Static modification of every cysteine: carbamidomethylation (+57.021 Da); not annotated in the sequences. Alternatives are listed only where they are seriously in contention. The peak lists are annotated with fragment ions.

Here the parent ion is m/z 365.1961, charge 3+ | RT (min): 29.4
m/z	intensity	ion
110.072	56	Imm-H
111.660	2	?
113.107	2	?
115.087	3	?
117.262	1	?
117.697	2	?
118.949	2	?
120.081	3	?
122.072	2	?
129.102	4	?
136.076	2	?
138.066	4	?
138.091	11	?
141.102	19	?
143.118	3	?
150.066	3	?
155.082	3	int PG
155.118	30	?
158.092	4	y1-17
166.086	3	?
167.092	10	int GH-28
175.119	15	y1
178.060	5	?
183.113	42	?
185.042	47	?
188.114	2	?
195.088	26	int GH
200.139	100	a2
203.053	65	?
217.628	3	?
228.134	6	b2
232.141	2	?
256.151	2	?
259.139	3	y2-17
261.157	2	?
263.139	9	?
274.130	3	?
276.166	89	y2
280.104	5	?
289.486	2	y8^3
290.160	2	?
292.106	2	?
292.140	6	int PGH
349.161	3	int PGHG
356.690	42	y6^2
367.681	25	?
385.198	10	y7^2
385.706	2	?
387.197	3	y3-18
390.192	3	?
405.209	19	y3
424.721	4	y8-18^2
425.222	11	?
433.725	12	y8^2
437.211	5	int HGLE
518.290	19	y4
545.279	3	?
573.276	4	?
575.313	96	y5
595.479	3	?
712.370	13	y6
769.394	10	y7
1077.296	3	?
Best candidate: NLPGHGLETR (99%)
Chemical formula: C46H76N16O15
Explained intensity: 62%
Backbone bonds with an ion: 8 of 9
Species: Homo sapiens
Measured neutral mass: 1092.566 Da
Order not fixed by the main ion series: N1-L2

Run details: The sample was taken from Homo sapiens. Fragmentation = HCD.